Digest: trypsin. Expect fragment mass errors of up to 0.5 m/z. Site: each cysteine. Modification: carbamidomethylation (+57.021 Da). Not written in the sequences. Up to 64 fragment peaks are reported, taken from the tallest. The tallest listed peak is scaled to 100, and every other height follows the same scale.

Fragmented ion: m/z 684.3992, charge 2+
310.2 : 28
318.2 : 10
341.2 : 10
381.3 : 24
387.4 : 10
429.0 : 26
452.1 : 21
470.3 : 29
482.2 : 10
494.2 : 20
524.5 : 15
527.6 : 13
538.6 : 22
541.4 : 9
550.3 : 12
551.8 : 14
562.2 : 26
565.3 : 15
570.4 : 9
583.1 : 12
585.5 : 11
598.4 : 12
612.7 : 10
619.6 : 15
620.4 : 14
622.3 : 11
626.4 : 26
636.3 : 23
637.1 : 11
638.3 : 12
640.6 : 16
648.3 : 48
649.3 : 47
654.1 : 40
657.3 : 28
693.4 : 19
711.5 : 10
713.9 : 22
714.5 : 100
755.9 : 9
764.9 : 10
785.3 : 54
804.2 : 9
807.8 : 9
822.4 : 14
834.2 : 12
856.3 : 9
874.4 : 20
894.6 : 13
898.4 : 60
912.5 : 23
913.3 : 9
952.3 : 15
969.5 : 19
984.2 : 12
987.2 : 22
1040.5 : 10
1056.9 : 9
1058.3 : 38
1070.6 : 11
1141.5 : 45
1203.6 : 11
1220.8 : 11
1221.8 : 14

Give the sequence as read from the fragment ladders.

A precursor at m/z 684.3992 with charge 2+ means a neutral mass of 1366.784 Da.

In the y series, reading runs from the C-terminus and begins at water plus a proton (19.018):
y2 310.2: +291.2 = a gap (could be C(+57.02) + M, or K/Q + Y, in either order)
y4 494.2: +184.0 = a gap (could be A + L/I, or P + S, in either order)
y5 657.3: +163.1 = Y
y6 714.5: +57.2 = G
y7 785.3: +70.8 = A
y8 898.4: +113.1 = L/I
y9 969.5: +71.1 = A
y10 1070.6: +101.1 = T
y11 1141.5: +70.9 = A
Difference between MH+ and the last y ion: 226.3 = a gap (could be E + P, or L/I + L/I, in either order)

b ions: N-terminus first, starting mass one proton (1.007):
b 470.3: +469.3 = an open gap
b 583.1: +112.8 = L/I
b 654.1: +71.0 = A
b 874.4: +220.3 = a gap (could be G + Y, in either order)
b 1058.3: +183.9 = a gap (could be A + L/I, or P + S, in either order)
Subtract the last b ion from the whole peptide (MH+, less water): 291.5 = a gap (could be C(+57.02) + M, or K/Q + Y, in either order)

The steps fix [gap 226.3]ATALAGY[gap 183.9][gap 291.2], where a mass stands for residues that they leave open. I and L are not distinguished.

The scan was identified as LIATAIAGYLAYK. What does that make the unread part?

226.3 = LI (calculated 226.168)
183.9 = LA (calculated 184.121)
291.2 = YK (calculated 291.158)
Total: 1366.786 Da calculated, 1366.784 Da from the precursor.

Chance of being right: 0.99
Marked peaks: y2 (310.2) | y3 or b4-18 (381.3) | b5-18 (452.1) | b5 (470.3) | y4 (494.2) | b6-18 (565.3) | b6 (583.1) | b7-18 (636.3) | b7 (654.1) | y5 (657.3) | b8-18 (693.4) | y6 (714.5) | y7 (785.3) | b9-18 (856.3) | b9 (874.4) | y8 (898.4) | y9 (969.5) | b11-18 (1040.5) | b11 (1058.3) | y10 (1070.6) | y11 (1141.5) | b12-18 (1203.6)